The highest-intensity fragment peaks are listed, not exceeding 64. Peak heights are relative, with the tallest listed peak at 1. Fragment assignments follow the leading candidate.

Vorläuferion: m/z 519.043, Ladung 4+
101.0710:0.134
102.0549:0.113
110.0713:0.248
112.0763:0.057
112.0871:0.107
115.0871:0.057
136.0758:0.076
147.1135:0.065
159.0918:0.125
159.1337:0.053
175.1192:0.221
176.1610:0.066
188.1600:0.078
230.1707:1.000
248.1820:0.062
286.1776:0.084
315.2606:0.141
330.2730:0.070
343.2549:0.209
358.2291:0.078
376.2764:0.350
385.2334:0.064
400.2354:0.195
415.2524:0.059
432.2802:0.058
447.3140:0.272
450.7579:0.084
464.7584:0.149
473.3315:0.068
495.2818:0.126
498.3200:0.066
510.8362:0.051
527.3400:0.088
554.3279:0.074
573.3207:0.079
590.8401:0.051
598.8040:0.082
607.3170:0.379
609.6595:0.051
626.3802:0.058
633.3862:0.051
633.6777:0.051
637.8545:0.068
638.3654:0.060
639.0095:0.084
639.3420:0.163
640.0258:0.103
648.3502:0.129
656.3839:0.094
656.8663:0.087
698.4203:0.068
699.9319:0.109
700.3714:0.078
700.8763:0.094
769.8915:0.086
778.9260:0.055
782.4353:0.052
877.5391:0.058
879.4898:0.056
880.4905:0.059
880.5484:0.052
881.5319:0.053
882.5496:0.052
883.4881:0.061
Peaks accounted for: y1+ (376.28), y2+ (447.31), y4+ (633.39), y8++ (573.32), y9++ (637.85), b1+ (358.23), b2+ (415.25), b3++ (286.18), b5++ (400.24), b6++ (464.76), b9++ (656.87), b3-NH3+ (554.33), b5-NH3+ (782.44), b8-NH3++ (590.84), b9-NH3++ (648.35), b11-NH3++ (769.89), imm. Q (101.07), imm. E (102.05), imm. R-NH3 (112.09), cleaved tag (230.17)
Rank 1: (+229.16)-QGRLDELRDQDAAK(+229.16) 99%
Mods: a TMT 6/10/11-plex tag on the N-terminus and a TMT 6/10/11-plex tag on K14 | Intensity explained: 44% | Species: Mus musculus | Precursor neutral mass: 2072.143 Da

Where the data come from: Sampled organism(s): Mus musculus. Cleavage enzyme: trypsin. For these measurements the instrument was LTQ Orbitrap Elite and fragmentation was done by HCD.